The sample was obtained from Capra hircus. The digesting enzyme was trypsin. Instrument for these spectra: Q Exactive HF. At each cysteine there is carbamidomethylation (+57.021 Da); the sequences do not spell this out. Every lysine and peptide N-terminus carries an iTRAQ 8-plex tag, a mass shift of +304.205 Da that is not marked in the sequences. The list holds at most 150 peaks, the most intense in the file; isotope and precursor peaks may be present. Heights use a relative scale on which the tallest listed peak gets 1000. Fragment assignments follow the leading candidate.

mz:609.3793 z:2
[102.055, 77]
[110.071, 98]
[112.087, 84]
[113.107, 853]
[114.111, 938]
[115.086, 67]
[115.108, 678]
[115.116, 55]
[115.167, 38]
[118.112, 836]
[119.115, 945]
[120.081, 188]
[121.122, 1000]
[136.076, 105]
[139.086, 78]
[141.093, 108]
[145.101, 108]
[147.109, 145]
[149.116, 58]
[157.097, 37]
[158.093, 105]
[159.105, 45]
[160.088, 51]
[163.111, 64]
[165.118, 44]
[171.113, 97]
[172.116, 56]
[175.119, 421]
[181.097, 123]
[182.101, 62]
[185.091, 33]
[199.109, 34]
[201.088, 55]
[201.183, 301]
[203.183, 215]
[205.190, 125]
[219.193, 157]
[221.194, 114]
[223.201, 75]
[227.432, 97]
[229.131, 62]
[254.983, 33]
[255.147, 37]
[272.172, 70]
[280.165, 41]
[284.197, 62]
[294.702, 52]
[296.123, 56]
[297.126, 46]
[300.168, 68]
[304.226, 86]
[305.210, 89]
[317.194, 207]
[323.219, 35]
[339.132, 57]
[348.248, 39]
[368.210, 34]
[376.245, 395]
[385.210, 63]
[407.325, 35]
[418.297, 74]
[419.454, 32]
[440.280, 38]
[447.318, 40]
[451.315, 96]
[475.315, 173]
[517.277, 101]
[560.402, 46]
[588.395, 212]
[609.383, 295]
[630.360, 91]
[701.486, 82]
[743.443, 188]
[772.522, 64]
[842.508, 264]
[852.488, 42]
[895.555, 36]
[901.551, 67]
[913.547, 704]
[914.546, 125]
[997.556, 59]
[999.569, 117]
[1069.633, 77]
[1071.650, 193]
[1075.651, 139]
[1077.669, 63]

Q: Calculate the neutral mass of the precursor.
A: 1216.744 Da, obtained as 2 × (m/z − 1.00728).

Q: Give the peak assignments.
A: y1 +R at 175.12, y3 +AA at 317.19, y5 +AE at 517.28, y6 +L at 630.36, y7 +L at 743.44, y8 +V at 842.51, b1 +A at 376.25, b2 +V at 475.32, b3 +L at 588.40, b4 +L at 701.49, b5 +A at 772.52, b6 +E at 901.55, y1-NH3 at 158.09, y2-NH3 at 229.13, y3-NH3 at 300.17, a1 at 348.25, a2 at 447.32, a3 at 560.40, parent++ at 609.38, internal LAEA at 385.21, imm(E) at 102.06, imm(R-NH3) at 112.09, whole tag at 305.21, reporter at 113.11, reporter at 114.11, reporter at 115.11, reporter at 115.12, reporter at 118.11, reporter at 119.12, reporter at 121.12

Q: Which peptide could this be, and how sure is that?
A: AVLLAEAAR
Estimated confidence: almost certain

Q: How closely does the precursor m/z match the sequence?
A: A theoretical m/z of 609.3796 puts the error at -0.5 ppm.

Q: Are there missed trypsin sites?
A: None present.